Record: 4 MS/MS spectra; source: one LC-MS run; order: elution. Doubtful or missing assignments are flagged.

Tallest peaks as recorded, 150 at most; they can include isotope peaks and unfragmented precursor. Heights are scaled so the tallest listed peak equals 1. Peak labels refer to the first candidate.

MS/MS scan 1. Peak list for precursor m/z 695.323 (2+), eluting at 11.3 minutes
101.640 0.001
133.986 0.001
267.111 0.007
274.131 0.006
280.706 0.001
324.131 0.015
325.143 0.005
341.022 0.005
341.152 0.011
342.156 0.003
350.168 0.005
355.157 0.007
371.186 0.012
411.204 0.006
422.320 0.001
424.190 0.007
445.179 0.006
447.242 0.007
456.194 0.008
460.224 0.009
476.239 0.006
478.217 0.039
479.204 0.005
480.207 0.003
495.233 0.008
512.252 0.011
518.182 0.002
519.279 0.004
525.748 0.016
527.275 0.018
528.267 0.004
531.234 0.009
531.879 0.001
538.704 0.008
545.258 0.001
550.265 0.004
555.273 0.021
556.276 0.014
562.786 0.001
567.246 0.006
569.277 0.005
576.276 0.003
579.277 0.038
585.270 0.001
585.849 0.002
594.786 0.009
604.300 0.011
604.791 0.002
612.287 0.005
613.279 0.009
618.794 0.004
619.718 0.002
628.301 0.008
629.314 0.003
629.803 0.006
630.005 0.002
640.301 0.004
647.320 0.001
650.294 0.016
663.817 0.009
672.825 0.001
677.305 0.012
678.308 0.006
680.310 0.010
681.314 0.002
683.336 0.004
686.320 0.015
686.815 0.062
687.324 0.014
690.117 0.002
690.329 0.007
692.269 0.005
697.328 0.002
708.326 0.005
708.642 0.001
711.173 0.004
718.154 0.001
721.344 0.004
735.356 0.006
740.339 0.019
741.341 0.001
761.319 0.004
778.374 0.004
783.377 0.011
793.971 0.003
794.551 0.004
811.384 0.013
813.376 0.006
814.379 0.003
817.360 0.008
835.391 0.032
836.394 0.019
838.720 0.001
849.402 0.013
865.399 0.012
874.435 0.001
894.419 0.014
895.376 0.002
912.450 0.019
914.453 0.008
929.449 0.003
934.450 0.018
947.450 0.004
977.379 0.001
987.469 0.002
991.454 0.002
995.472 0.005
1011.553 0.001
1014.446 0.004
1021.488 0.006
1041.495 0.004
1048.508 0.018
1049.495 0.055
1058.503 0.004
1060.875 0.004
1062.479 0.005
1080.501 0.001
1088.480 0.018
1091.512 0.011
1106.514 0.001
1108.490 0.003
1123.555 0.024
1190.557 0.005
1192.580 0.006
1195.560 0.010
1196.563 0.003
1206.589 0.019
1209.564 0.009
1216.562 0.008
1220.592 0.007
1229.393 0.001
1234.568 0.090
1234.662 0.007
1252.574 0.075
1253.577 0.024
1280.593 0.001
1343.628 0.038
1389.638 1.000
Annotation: y3 341.152; y4 478.217; y6 650.294; y7 778.374; y8 835.391; y9 934.450; y10 991.454; y11 1048.508; y12 1195.560; y13 1252.574; b5 456.194; b6 555.273; b7 612.287; b8 740.339; b9 811.384; b10 912.450; b11 1049.495; b12 1106.514; b13 1234.568; y2-NH3 267.111; y3-NH3 324.131; y7-NH3 761.319; y8-H2O 817.360; b10-H2O 894.419; b12-NH3(2+) 545.258; b13-H2O 1216.562; a6 527.275; parent-H2O(2+) 686.320; parent-NH3(2+) 686.815; parent 1389.638; y3 M+1 342.156; b6 M+1 556.276; b8 M+1 741.341; y8 M+1 836.394; y12 M+1 1196.563; y13 M+1 1253.577
Interpretation: HGFGGVGQATHGQH, probability 0.99
Cleavages seen: 13 of 13 | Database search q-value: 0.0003 | Protein: Large ribosomal subunit protein uL3 (rplC, A5FMY1) | Protein positions: 124-137 | Measured neutral mass: 1388.631 Da | Specificity: one end was not made by the enzyme | Residues whose order the peaks leave open: none

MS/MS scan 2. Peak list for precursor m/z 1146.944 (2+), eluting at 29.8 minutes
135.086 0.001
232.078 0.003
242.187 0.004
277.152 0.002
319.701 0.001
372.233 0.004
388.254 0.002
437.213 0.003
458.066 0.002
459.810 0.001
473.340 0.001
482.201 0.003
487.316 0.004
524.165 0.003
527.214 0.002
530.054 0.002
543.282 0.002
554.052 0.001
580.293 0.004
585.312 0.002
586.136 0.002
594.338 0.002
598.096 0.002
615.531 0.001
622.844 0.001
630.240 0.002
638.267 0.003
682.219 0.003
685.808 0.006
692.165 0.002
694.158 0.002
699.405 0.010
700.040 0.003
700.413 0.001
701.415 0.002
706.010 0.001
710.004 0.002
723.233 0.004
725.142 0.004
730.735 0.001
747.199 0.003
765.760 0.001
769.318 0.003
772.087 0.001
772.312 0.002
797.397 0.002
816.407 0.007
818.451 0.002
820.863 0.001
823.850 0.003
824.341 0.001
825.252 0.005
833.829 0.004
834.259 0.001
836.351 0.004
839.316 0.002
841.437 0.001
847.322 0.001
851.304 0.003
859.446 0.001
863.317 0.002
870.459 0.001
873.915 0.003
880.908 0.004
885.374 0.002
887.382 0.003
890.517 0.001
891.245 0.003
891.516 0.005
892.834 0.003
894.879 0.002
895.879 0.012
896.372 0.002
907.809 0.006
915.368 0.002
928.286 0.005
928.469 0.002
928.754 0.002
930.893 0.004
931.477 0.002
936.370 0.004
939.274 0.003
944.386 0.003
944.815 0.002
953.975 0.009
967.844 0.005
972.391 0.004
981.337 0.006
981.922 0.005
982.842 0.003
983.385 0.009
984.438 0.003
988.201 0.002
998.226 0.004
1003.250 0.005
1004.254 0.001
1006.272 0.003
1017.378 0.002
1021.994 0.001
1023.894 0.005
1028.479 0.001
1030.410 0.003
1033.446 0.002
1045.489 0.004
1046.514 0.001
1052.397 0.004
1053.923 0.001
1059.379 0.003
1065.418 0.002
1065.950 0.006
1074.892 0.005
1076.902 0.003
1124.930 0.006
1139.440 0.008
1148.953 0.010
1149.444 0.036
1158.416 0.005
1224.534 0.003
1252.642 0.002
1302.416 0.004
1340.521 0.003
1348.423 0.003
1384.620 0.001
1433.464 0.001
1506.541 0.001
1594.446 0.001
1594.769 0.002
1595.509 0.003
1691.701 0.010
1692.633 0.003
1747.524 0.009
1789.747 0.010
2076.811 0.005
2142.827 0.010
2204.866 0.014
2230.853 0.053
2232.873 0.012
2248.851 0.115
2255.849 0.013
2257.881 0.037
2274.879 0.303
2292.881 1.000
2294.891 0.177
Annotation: y4 388.254; y5 487.316; y7 699.405; y8 859.446; y10 1045.489; y16 1789.747; y19 2076.811; b12(2+) 682.219; y2-H2O 242.187; y8-H2O 841.437; y10-NH3 1028.479; y17-NH3(2+) 944.386; y18-H2O(2+) 972.391; y19-NH3(2+) 1030.410; b17-NH3(2+) 944.815; parent 2292.881; y7 M+1 700.413
Interpretation: DTDGDGIYDKDDAC[Carbamidomethyl]PDVAGLK + an iron(III) ion in place of three protons (+52.911 Da) (site open), probability 0.40; none of these, probability 0.60
Measured neutral mass: 2291.873 Da

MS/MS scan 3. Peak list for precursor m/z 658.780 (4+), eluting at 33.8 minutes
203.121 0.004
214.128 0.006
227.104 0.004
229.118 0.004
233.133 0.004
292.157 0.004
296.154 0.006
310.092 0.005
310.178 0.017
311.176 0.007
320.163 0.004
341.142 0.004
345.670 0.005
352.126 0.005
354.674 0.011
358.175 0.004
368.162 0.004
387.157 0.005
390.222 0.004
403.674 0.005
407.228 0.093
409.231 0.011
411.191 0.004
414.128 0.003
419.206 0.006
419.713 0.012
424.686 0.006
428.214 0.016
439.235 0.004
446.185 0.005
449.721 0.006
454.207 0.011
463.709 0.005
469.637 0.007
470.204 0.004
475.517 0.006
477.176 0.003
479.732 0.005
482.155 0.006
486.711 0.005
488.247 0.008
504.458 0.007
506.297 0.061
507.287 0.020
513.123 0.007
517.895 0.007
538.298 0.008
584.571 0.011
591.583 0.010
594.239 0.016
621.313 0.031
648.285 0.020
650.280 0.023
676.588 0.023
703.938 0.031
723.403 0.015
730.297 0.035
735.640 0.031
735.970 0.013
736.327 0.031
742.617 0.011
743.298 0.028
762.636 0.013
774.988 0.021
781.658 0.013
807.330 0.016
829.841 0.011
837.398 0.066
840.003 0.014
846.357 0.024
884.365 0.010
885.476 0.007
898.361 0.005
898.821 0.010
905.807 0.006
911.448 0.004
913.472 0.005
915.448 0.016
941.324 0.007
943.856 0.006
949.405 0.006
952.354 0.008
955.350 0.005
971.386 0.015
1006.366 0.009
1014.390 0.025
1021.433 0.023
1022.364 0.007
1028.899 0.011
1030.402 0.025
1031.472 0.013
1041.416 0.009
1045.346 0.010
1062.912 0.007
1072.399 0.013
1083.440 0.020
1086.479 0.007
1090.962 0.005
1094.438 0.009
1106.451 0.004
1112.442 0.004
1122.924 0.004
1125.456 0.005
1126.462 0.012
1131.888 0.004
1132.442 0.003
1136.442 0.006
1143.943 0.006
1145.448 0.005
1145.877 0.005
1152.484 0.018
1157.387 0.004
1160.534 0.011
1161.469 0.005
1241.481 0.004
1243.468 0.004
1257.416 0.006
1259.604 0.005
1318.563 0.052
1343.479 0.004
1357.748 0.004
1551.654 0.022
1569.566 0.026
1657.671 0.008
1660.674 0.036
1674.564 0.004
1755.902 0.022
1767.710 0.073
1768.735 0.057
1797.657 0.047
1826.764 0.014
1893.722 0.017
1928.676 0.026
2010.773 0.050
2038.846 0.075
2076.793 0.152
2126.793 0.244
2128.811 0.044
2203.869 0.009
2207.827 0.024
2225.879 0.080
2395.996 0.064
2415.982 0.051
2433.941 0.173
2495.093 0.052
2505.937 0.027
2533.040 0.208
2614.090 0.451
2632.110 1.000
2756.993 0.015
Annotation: none
Interpretation: unknown
Measured neutral mass: 2631.091 Da

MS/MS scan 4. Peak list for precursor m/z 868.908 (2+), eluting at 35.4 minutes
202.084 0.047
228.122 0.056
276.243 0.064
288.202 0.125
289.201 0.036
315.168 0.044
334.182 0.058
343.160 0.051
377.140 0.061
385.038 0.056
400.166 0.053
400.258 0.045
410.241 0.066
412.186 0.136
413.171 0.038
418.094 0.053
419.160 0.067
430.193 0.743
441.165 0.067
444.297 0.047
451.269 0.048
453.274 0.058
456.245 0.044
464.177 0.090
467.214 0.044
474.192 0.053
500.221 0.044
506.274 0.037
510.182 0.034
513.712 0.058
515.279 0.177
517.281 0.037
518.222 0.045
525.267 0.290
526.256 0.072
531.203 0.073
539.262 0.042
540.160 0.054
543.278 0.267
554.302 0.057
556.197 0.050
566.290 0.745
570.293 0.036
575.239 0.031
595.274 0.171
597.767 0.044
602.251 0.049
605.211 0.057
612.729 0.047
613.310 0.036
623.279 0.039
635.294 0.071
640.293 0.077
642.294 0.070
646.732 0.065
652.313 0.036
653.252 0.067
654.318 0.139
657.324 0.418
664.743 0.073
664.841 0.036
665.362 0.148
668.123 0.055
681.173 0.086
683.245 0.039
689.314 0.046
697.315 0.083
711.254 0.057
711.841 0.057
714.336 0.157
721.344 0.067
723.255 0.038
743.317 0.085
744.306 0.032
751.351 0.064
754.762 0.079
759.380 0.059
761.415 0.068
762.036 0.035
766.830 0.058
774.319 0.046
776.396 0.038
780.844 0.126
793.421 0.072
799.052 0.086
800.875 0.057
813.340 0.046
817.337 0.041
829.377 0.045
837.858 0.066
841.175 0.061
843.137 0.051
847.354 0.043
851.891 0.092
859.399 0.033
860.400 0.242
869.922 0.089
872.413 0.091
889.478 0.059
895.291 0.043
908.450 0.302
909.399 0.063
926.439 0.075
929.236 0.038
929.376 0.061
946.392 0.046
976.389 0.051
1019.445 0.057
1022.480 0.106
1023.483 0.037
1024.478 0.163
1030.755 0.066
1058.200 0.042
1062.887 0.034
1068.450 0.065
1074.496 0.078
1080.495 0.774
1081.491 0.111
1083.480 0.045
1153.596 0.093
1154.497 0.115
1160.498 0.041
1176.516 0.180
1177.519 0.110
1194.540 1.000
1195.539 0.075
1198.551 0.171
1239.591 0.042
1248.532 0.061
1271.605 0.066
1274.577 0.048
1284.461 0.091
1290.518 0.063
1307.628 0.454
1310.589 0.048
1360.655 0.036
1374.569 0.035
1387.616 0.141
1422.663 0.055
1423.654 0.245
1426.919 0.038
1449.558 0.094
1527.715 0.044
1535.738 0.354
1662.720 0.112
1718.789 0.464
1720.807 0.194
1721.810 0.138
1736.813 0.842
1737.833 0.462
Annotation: y2 288.202; y3 451.269; y4 566.290; y5 665.362; y6 793.421; y7 908.450; y9 1080.495; y10 1194.540; y10(2+) 597.767; y11 1307.628; y11(2+) 654.318; y12 1422.663; y12(2+) 711.841; y13 1535.738; b2 202.084; b3 315.168; b4 430.193; b5 543.278; b6 657.324; b7 714.336; b8 829.377; y6-NH3 776.396; y10-H2O 1176.516; y13-H2O(2+) 759.380; b4-H2O 412.186; b4-NH3 413.171; b5-H2O 525.267; b5-NH3 526.256; b6-NH3 640.293; b7-NH3 697.315; b11-NH3 1154.497; parent-NH3(2+) 860.400; parent 1736.813; NLD internal 343.160; NLDL internal 456.245; y9 M+1 1081.491; y10-H2O M+1 1177.519; y10 M+1 1195.539
Interpretation: SNLDLNGDDQVDYLR, probability 0.99
Cleavages seen: 12 of 14 | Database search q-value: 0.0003 | Measured neutral mass: 1735.801 Da | Specificity: one end was not made by the enzyme | Residues whose order the peaks leave open: S1-N2, L14-R15

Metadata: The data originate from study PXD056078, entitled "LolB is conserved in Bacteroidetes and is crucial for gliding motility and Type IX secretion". The sample comes from Flavobacterium johnsoniae. Protease for the digest: trypsin. Instrument used: timsTOF Pro.